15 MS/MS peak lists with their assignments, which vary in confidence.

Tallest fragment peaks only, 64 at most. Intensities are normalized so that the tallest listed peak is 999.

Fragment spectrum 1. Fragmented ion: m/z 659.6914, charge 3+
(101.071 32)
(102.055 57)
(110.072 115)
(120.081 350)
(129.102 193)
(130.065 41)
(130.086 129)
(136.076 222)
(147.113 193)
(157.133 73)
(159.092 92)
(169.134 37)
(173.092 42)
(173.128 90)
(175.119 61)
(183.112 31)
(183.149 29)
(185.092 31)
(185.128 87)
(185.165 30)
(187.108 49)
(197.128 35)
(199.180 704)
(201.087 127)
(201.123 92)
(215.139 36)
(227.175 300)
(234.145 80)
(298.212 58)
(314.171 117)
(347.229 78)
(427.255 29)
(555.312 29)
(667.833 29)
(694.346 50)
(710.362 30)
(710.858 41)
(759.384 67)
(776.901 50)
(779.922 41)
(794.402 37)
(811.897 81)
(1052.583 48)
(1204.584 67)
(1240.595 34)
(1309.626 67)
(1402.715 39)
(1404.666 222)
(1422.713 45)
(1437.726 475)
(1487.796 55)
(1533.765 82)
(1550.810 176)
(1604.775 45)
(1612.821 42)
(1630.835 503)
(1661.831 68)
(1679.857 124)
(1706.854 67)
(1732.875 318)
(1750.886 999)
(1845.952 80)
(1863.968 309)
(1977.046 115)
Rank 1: LLAELPVSVNALTGVDLSK with a calcium ion in place of two protons (+37.947 Da); the site is not settled, toss-up
Annotation:
imm. E	102.055
y1-H2O	129.102
y1-NH3	130.086
y1	147.113
int(LA-CO)	157.133
int(PV-CO)	169.134
int(AE-CO)	173.092
int(LS-CO)	173.128
int(LS-H2O)	183.112
int(LA)	185.128
int(VS)	187.108
int(PV)	197.128
a2	199.180
int(AE)	201.087
int(LS)	201.123
int(LT)	215.139
b2	227.175
y2	234.145
b3	298.212
int(LAE)	314.171
y3	347.229
b4	427.255
y14-H2O++	710.362
y14-NH3++	710.858
y14	1437.726
y15	1550.810
b16-H2O	1612.821
b16	1630.835
y16-H2O	1661.831
y16	1679.857
y17-H2O	1732.875
y17	1750.886
y18-H2O	1845.952
y18	1863.968
parent	1977.046

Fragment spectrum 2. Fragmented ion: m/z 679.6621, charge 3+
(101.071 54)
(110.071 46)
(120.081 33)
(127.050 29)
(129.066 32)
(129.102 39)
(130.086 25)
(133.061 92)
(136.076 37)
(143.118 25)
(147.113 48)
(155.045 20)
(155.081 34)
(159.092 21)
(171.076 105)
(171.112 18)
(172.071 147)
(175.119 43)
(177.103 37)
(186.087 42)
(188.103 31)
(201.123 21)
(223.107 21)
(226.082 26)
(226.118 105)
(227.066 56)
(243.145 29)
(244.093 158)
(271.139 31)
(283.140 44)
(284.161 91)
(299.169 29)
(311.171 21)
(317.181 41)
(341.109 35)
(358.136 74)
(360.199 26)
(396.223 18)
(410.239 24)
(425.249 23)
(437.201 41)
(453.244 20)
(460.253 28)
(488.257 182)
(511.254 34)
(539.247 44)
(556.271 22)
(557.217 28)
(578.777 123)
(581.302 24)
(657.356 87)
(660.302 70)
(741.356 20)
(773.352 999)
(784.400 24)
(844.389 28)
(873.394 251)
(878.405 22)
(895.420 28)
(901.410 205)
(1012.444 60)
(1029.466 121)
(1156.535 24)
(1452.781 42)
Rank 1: GNVGDLGPQGIQGAP[Oxidation]GDQGQR, very likely
Theoretical neutral mass: 2035.9671 Da
Mass error: -1.3 ppm
Backbone bonds with an ion: 12 of 20
Taxon: Danio rerio
Residues the ladder does not order: G1-N2, G4-L6, G7-G10, G16-D17, G19-Q20
Annotation:
imm. Q	101.071
int(GA)	129.066
int(LG-CO)	143.118
b2-NH3	155.045
int(GP)	155.081
int(P[Oxidation]G)	171.076
int(LG)	171.112
b2	172.071
y1	175.119
int(QG)	186.087
int(PQ)	226.118
a3	243.145
int(DQ)	244.093
b3	271.139
int(GPQ)	283.140
int(QGI)	299.169
int(GDQG)	358.136
y3	360.199
int(LGPQ)	396.223
y4	488.257
b6-NH3	539.247
b6	556.271
int(PQGIQG)	581.302
y6	660.302
y15++	741.356
y7	773.352
y8	844.389
b10-NH3	878.405
b10	895.420
y9	901.410
y10-NH3	1012.444
y10	1029.466

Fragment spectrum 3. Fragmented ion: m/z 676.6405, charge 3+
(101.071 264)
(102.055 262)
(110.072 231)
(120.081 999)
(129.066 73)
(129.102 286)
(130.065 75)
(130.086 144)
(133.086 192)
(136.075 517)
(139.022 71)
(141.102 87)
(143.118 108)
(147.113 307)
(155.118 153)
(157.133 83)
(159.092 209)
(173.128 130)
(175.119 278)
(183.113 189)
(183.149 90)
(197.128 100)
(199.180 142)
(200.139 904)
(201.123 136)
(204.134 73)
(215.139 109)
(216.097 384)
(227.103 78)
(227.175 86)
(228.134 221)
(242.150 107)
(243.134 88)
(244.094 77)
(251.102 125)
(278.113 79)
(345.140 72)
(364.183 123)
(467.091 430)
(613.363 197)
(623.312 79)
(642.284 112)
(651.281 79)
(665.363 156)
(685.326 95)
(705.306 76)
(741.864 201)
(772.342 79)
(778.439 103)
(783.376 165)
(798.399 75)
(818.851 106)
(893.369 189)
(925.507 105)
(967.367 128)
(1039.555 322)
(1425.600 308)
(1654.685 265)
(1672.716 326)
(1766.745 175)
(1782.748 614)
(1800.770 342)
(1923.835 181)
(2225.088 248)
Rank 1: NLQEEISDLTEQLGESGK with a calcium ion in place of two protons (+37.947 Da) (unlocalised), toss-up
Annotation:
imm. Q	101.071
imm. E	102.055
y1-H2O	129.102
y1-NH3	130.086
y1	147.113
a2	200.139
y2	204.134
b2	228.134
y12++	651.281
y14++	772.342
y15	1672.716
y16-H2O	1782.748
y16	1800.770

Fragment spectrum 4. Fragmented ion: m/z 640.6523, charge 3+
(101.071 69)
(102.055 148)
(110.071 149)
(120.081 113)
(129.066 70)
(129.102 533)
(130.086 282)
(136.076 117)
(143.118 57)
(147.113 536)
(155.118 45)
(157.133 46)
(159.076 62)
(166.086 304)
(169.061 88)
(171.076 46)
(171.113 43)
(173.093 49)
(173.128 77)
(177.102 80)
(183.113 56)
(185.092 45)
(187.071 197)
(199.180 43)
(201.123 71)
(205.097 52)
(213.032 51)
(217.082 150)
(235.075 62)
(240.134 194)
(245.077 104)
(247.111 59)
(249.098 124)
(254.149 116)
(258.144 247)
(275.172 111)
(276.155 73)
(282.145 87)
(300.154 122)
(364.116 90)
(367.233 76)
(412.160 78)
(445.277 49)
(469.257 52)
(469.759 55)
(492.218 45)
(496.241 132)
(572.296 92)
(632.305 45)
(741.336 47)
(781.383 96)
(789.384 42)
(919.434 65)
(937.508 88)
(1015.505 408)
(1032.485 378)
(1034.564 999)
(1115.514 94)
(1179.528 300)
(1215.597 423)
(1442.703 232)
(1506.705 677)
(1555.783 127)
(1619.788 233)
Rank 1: EGIISM[Oxidation]EKPDEQTAVQK with an M+1 precursor, near certain
Theoretical neutral mass: 1917.9354 Da
Backbone bonds with an ion: 8 of 16
Taxon: Danio rerio
Residues the ladder does not order: E1-G2, S5-E7, P9-T13, A14-V15
Annotation:
imm. Q	101.071
a1	102.055
y1-H2O	129.102
y1-NH3	130.086
y1	147.113
a2	159.076
b2-H2O	169.061
b2	187.071
y2-NH3	258.144
y2	275.172
b3-H2O	282.145
b3	300.154
int(SM[Oxidation]E)	364.116
y4	445.277
y10++	572.296
y9	1015.505
y13-CH4SO	1442.703
y13	1506.705
y14	1619.788

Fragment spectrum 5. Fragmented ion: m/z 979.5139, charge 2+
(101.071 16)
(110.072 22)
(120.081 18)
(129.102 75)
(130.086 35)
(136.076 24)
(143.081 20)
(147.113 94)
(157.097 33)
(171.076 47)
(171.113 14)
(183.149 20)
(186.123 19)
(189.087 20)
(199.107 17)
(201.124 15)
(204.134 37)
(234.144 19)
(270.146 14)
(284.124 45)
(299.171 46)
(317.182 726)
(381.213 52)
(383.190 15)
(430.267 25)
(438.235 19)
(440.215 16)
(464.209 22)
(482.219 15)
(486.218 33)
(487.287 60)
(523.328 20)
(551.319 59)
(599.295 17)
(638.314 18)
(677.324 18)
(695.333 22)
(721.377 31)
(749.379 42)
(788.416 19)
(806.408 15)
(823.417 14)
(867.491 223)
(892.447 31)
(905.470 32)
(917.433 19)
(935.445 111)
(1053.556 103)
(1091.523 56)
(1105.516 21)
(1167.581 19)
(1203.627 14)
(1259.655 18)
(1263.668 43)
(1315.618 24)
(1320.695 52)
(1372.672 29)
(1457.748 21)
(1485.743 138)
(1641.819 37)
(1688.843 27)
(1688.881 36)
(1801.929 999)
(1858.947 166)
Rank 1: VGP[Oxidation]P[Oxidation]GPTGPIGEP[Oxidation]GPLGLP[Oxidation]GK, likely / VGP[Oxidation]P[Oxidation]GPTGPIGEPGP[Oxidation]LGLP[Oxidation]GK, long shot
Too few site-determining ions to place the modification firmly.
Annotation under the best match:
a2	129.102
y1-NH3	130.086
int(GP[Oxidation]-CO)	143.081
y1	147.113
b2	157.097
int(GP[Oxidation])	171.076
int(IG)	171.113
y2-H2O	186.123
int(PT)	199.107
y2	204.134
b3	270.146
int(GP[Oxidation]P[Oxidation])	284.124
y3-H2O	299.171
y3	317.182
int(P[Oxidation]GPL)	381.213
b4	383.190
y4	430.267
int(P[Oxidation]GPLG)	438.235
b5	440.215
y5	487.287
int(P[Oxidation]GPLGL)	551.319
b7	638.314
b8-H2O	677.324
b8	695.333
y17++	788.416
y9	867.491
b10	905.470
y11	1053.556
b12	1091.523
y18	1688.881
y19	1801.929
y20	1858.947

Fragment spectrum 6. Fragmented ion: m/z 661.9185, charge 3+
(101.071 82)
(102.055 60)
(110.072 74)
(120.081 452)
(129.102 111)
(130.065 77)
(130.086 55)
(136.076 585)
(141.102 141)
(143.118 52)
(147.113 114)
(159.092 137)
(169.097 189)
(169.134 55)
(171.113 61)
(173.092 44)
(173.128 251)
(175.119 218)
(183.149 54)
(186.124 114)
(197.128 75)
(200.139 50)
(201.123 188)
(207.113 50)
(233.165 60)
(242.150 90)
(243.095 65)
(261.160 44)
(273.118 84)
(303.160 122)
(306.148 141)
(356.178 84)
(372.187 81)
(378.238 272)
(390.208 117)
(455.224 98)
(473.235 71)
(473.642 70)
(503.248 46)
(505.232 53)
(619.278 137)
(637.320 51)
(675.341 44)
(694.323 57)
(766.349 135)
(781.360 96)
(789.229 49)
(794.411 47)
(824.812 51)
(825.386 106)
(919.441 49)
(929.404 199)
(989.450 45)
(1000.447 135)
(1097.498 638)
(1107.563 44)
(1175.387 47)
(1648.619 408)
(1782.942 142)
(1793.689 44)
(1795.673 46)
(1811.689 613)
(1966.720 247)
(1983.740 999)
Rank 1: GDYPC[Carbamidomethyl]WEAWSGNNAYR plus a calcium ion in place of two protons (+37.947 Da), site not determined, long shot
Annotation:
imm. Y	136.076
imm. W	159.092
y1	175.119
y6	694.323
y7	781.360
y13++	824.812
y13	1648.619
y14-H2O	1793.689
y14	1811.689
parent	1983.740

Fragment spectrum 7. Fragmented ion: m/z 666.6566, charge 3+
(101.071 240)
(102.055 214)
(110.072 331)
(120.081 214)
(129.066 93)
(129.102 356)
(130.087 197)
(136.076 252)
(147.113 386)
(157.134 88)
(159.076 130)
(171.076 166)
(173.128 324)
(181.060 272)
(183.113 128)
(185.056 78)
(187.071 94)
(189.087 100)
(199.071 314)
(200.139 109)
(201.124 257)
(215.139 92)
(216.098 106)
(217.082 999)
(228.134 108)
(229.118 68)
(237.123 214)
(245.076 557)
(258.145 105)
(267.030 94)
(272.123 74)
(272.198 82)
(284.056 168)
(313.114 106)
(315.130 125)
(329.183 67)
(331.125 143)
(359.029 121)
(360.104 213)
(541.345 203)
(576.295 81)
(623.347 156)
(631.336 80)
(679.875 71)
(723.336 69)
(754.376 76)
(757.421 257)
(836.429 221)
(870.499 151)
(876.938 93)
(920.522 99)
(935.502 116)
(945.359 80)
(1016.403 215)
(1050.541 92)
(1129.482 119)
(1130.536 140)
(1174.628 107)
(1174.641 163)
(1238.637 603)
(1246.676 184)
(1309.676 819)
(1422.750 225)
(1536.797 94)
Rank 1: DEDTNLASTTIIRTGM[Oxidation]DK with an M+1 precursor, near certain
Theoretical neutral mass: 1995.9419 Da
Backbone bonds with an ion: 9 of 17
Taxon: Danio rerio
Residues the ladder does not order: D1-E2, S8-I11, R13-D17
Annotation:
imm. E	102.055
y1-H2O	129.102
y1-NH3	130.087
y1	147.113
a2	217.082
b2	245.076
int(DTN-H2O)	313.114
int(TNL)	329.183
int(DTN)	331.125
b3	360.104
y6	723.336
y7	836.429
y16++	876.938
y11-CH4SO	1174.641
y11	1238.637
y12	1309.676
y13	1422.750
y14	1536.797

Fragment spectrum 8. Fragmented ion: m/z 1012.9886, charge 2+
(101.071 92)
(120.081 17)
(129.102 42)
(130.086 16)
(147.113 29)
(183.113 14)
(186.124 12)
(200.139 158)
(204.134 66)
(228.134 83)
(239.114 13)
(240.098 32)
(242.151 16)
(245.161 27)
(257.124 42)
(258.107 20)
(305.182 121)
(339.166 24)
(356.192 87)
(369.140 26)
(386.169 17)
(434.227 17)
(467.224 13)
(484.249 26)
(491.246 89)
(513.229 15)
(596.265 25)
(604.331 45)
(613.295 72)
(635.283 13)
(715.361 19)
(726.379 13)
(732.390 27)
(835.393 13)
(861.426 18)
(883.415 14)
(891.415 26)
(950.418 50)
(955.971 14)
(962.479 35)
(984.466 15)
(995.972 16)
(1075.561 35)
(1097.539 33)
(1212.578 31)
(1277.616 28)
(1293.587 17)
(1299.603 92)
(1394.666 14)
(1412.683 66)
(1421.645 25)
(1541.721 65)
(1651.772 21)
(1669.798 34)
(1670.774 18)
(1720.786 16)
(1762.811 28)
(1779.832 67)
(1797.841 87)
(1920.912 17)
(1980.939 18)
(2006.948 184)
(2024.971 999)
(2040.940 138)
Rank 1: unknown

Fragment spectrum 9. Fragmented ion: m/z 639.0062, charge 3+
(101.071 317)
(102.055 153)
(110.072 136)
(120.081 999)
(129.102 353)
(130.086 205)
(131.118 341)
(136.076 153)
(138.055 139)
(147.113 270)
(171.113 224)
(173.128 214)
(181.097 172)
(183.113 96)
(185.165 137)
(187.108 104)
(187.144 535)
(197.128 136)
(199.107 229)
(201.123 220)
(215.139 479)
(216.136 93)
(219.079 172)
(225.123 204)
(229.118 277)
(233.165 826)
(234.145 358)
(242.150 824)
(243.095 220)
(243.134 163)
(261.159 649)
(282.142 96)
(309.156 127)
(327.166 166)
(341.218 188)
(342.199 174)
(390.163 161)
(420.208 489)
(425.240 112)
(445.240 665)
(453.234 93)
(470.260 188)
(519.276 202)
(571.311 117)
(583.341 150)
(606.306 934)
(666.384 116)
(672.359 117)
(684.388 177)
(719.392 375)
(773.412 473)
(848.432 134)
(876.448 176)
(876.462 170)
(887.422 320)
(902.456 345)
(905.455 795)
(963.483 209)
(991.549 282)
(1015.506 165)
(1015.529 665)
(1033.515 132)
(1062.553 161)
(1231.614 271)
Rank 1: LQVEITPTQGEISVGESK, near certain
Theoretical neutral mass: 1913.9946 Da
Mass error: +1.1 ppm
Backbone bonds with an ion: 14 of 17
Taxon: Danio rerio
Residues the ladder does not order: L1-Q2, P7-T8, G15-E16
Annotation:
imm. Q	101.071
imm. E	102.055
y1-H2O	129.102
y1-NH3	130.086
y1	147.113
y2-H2O	216.136
b2-NH3	225.123
y2	234.145
b2	242.150
int(PTQ-H2O)	309.156
int(PTQ)	327.166
b3	341.218
int(VEI)	342.199
y4	420.208
y9++	453.234
b4	470.260
y5	519.276
b5	583.341
y6	606.306
b6-H2O	666.384
b6	684.388
y7	719.392
y8	848.432
y9	905.455
y10-H2O	1015.506
y10	1033.515
y12	1231.614

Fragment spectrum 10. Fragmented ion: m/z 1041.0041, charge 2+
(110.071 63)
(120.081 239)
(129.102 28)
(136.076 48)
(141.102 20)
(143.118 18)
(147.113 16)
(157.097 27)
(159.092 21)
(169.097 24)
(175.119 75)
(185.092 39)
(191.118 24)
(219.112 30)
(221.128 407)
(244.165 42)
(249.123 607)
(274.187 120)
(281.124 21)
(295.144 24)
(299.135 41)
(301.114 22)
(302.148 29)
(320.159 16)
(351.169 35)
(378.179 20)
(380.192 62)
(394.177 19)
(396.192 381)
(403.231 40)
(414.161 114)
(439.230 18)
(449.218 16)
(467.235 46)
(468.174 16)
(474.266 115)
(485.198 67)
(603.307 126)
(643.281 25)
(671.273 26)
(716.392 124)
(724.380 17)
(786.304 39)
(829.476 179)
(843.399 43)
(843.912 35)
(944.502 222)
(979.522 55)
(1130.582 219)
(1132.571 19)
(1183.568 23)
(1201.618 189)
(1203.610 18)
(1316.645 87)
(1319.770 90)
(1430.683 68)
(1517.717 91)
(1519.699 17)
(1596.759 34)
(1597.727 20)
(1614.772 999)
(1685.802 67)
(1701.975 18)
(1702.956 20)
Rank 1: TFFAPSNDAWDLLEAEVR, near certain
Theoretical neutral mass: 2079.9902 Da
Mass error: +1.7 ppm
Backbone bonds with an ion: 16 of 17
Taxon: Danio rerio
Residues the ladder does not order: T1-F2
Annotation:
imm. F	120.081
int(AP-CO)	141.102
int(PS-CO)	157.097
imm. W	159.092
int(AP)	169.097
y1	175.119
int(PS)	185.092
int(FA-CO)	191.118
int(FA)	219.112
a2	221.128
b2	249.123
y2	274.187
int(PSN-H2O)	281.124
int(FF)	295.144
int(PSN)	299.135
int(NDA)	301.114
b3-H2O	378.179
b3	396.192
y3	403.231
int(PSND)	414.161
b4-H2O	449.218
y4	474.266
int(PSNDA)	485.198
y5	603.307
int(PSNDAW)	671.273
y6	716.392
y7	829.476
y8	944.502
y9	1130.582
y10	1201.618
y11	1316.645
y12	1430.683
y13	1517.717
y14-H2O	1596.759
y14	1614.772
y15	1685.802

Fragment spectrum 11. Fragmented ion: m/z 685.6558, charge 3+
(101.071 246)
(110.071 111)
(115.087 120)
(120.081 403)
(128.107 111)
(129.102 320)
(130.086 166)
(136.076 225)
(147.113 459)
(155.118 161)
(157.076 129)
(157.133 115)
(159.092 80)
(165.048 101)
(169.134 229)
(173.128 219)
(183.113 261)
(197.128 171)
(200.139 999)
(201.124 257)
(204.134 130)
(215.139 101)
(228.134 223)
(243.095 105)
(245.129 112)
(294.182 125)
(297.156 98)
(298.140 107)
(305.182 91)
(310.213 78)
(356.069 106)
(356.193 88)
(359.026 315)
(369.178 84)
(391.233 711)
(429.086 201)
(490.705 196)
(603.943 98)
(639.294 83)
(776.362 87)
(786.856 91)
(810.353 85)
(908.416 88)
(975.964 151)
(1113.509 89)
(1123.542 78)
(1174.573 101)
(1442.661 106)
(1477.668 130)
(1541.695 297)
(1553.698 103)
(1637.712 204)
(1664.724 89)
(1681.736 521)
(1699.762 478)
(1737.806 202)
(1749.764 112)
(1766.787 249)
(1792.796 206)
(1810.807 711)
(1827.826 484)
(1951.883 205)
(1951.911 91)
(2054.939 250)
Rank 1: NLQQEITDLTEQLGETGK and a calcium ion in place of two protons (+37.947 Da), position not fixed by the fragments, toss-up
Annotation:
imm. Q	101.071
y1-H2O	129.102
y1-NH3	130.086
y1	147.113
a2	200.139
y2	204.134
b2	228.134
y3	305.182
b3	356.193
y13	1442.661
y14-H2O	1553.698
y15	1699.762
y16-NH3	1810.807
y16	1827.826

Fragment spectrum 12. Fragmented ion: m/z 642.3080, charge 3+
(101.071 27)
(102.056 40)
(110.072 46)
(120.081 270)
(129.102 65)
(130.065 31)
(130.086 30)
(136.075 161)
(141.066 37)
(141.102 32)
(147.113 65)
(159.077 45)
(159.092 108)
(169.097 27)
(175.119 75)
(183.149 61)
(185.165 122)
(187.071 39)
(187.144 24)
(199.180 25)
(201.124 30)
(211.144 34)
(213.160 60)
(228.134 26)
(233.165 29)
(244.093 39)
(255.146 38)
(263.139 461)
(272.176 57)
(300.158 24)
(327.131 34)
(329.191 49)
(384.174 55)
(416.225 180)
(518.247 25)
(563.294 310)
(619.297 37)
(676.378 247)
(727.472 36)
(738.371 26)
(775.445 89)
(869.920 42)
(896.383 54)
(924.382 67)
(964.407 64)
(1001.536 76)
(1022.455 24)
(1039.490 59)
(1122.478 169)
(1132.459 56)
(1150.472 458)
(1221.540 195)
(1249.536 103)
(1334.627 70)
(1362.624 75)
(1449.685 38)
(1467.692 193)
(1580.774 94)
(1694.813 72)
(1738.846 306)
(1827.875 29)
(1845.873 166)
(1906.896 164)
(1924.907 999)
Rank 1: ADGTIWLEPEVLFSGPR + a calcium ion in place of two protons (+37.947 Da) (site open), very likely
Taxon: Danio rerio
Annotation:
imm. E	102.056
imm. F	120.081
a2	159.077
imm. W	159.092
y1	175.119
int(VL-CO)	185.165
b2	187.071
int(VL)	213.160
b3	244.093
y2-NH3	255.146
b4-H2O	327.131
y3	329.191
y4	416.225
y5	563.294
y6	676.378
y7	775.445
y15++	869.920
a8	896.383
b8	924.382
y9	1001.536
a10	1122.478
b10-H2O	1132.459
b10	1150.472
a11	1221.540
b11	1249.536
a12	1334.627
b12	1362.624
y12-H2O	1449.685
y12	1467.692
y13	1580.774
y15	1738.846
parent	1924.907

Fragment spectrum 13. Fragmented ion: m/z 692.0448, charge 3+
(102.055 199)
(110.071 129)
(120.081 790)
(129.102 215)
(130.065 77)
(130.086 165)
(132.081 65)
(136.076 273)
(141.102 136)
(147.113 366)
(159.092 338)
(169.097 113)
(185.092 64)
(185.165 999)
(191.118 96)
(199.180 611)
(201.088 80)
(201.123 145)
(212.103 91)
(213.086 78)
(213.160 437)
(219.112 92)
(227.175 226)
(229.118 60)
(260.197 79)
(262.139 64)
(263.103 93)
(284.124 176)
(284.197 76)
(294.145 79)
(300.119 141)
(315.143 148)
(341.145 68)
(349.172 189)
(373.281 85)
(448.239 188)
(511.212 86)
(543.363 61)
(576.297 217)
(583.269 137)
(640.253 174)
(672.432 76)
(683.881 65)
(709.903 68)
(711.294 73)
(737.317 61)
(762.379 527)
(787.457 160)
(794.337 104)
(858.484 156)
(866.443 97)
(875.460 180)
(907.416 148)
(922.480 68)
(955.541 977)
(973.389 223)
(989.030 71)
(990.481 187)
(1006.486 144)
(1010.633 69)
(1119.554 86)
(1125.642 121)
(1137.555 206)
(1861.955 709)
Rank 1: VLAENEHGVGLPADIADLLK, likely
Annotation:
imm. E	102.055
imm. H	110.071
y1-H2O	129.102
y1-NH3	130.086
y1	147.113
a2	185.165
b2	213.160
y2	260.197
int(PAD)	284.124
b3	284.197
y3	373.281
int(PADIAD)	583.269
y6	672.432
y14++	709.903
y7	787.457
y8	858.484
y18-H2O++	922.480
y9	955.541
b10	1006.486
y11	1125.642
y18	1861.955

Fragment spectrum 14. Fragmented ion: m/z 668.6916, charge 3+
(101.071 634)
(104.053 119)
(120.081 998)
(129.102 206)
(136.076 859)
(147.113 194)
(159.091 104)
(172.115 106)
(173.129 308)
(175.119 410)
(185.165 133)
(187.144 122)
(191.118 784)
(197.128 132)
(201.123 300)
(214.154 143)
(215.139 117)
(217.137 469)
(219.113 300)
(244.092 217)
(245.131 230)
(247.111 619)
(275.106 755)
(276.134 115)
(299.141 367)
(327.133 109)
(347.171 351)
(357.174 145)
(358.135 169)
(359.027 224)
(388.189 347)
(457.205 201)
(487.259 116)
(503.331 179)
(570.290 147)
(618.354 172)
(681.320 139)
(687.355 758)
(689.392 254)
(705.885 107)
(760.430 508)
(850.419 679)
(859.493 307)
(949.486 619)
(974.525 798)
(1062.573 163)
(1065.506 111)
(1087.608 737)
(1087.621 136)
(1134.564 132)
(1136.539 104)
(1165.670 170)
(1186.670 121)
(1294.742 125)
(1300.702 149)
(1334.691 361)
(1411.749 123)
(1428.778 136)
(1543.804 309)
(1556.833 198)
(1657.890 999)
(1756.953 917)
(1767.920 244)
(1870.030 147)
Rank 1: AFQIDQNVIDVAADVTKR with an M+1 precursor, near certain
Theoretical neutral mass: 2002.0484 Da
Backbone bonds with an ion: 13 of 17
Taxon: Danio rerio
Residues the ladder does not order: A1-F2, Q6-N7, V15-K17
Annotation:
imm. Q	101.071
imm. F	120.081
y1	175.119
a2	191.118
b2	219.113
b3	347.171
int(QID)	357.174
int(DQN)	358.135
int(DQNV)	457.205
y4	503.331
y5	618.354
y6	689.392
y13-H2O++	705.885
y7	760.430
y8	859.493
y9	974.525
y10	1087.608
y11	1186.670
y13-NH3	1411.749
y13	1428.778
y14	1543.804
y16-NH3	1767.920

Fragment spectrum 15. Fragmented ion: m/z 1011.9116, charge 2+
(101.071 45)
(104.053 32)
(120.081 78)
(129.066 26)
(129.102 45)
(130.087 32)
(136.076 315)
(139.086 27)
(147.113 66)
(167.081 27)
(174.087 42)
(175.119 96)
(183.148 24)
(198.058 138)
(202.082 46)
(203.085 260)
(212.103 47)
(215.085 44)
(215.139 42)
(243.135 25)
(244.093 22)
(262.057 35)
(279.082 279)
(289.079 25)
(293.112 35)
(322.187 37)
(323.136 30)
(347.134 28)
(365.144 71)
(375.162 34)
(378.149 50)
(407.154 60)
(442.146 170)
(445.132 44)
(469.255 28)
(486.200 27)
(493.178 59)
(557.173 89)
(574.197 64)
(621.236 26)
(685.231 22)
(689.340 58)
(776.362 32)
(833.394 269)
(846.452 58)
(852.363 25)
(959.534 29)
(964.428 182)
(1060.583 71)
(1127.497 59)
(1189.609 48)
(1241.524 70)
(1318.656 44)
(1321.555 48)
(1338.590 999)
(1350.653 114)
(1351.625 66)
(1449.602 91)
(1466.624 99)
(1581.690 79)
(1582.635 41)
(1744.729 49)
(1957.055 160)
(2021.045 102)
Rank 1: MM[Oxidation]YDQPNYMGSGYFFR, likely / M[Oxidation]MYDQPNYMGSGYFFR, long shot
Too few site-determining ions to place the modification firmly.
Annotation under the best match:
imm. Q	101.071
imm. M	104.053
imm. F	120.081
imm. Y	136.076
y1	175.119
int(GSG)	202.082
int(PN)	212.103
b2-CH4SO	215.085
int(DQ)	244.093
b2	279.082
y2	322.187
int(GSGY)	365.144
int(PNY)	375.162
b3-CH4SO	378.149
int(YDQ)	407.154
b3	442.146
y3	469.255
b4-CH4SO	493.178
b4	557.173
b5-CH4SO	621.236
b5	685.231
y5	689.340
y7	833.394
y8	964.428
y9	1127.497
y11-NH3	1321.555
y11	1338.590
y13	1581.690
y14	1744.729

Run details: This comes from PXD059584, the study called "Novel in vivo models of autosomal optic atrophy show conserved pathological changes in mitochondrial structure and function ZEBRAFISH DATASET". Source organism: Danio rerio. Sample conditions: material: larval heads. Peptides were produced with trypsin as the protease. Note that the instrument was Q Exactive. Processing: isotope clusters collapsed and converted to charge 1; other peaks left as measured.